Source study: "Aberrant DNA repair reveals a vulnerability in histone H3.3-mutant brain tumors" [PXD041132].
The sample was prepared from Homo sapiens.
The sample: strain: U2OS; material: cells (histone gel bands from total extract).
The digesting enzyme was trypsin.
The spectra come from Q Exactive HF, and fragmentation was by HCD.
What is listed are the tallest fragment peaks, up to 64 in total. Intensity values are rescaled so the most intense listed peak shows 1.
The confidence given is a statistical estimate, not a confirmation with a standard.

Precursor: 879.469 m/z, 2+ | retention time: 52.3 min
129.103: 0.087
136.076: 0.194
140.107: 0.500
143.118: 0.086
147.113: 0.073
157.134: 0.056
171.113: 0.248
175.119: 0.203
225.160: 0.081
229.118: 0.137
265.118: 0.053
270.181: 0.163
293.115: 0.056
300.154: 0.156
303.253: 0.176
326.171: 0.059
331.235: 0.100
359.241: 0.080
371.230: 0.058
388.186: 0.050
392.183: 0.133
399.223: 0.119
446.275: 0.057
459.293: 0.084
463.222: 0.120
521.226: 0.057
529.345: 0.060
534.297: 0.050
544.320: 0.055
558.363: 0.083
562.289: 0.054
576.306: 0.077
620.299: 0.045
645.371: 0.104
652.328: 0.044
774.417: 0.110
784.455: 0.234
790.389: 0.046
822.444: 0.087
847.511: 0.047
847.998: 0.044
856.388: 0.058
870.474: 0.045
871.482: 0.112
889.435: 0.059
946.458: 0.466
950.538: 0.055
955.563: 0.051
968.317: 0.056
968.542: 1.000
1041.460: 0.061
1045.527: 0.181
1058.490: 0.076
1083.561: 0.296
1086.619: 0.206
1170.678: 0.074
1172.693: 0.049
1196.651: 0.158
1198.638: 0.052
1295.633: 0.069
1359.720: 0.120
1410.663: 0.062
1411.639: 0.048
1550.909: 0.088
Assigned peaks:
| m/z | ion |
|---|---|
| 147.113 | y1 |
| 331.235 | y2 |
| 459.293 | y3 |
| 558.363 | y4 |
| 784.455 | y6 |
| 871.482 | y7 |
| 968.542 | y8 |
| 1083.561 | y9 |
| 1196.651 | y10 |
| 1359.720 | y11 |
| 171.113 | b2 |
| 270.181 | b3 |
| 399.223 | b4 |
| 562.289 | b5 |
| 790.389 | b7 |
| 129.103 | y1-H2O |
| 950.538 | y8-H2O |
| 1410.663 | b13-NH3 |
| 143.118 | a2 |
| 371.230 | a4 |
| 870.474 | parent-H2O(2+) |
| 229.118 | internal VE |
| 265.118 | internal EY-CO |
| 293.115 | internal EY |
| 300.154 | internal AVE |
| 326.171 | internal LDP |
| 392.183 | internal VEY |
| 463.222 | internal AVEY |
| 521.226 | internal EYLD |
| 136.076 | Imm-Y |
Best candidate: VAVEYLDPSPEVQK[Propionyl]K 0.90
Mods: propionylation on K14
Molecular formula: C80H128N18O26
Theoretical neutral mass: 1756.9247 Da
Bonds covered: 12 of 14
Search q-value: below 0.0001
Organism: Homo sapiens
Measured neutral mass: 1756.923 Da